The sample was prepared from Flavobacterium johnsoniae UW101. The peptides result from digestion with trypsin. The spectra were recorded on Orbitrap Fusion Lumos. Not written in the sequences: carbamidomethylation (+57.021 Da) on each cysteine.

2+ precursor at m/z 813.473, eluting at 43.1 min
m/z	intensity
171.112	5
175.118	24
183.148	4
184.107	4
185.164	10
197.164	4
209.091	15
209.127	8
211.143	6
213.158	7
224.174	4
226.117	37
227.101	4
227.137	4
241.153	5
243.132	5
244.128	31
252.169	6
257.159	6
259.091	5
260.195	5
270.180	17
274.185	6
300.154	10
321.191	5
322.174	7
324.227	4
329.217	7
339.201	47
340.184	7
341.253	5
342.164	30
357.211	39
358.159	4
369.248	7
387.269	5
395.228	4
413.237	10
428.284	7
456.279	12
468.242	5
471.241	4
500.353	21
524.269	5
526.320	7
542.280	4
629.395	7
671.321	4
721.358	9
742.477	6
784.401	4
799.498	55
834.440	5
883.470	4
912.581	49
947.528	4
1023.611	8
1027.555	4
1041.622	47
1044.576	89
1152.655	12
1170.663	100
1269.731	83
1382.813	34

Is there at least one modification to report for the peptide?
Modifications to report: none.

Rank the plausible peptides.
DKLVEELGLELIVR (confidence 99%)

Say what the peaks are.
  171.112 internal-LG
  175.118 y_1
  185.164 internal-LV-28
  213.158 internal-LV
  226.117 b_2-18
  227.101 b_2-17
  243.132 internal-EL
  244.128 b_2
  257.159 y_2-17
  259.091 internal-EE
  274.185 y_2
  300.154 internal-ELG
  329.217 a_3
  339.201 b_3-18
  340.184 b_3-17
  341.253 internal-KLV
  357.211 b_3
  358.159 internal-VEE
  387.269 y_3
  413.237 internal-ELGL
  428.284 a_4
  456.279 b_4
  471.241 internal-LVEE
  500.353 y_4
  629.395 y_5
  742.477 y_6
  799.498 y_7
  912.581 y_8
  1023.611 y_9-18
  1041.622 y_9
  1152.655 y_10-18
  1170.663 y_10
  1269.731 y_11
  1382.813 y_12

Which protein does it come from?
Sulfate adenylyltransferase subunit 2 (Fjoh_1502, A5FJT4), residues 75 to 88.

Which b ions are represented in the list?
b2, b3 and b4.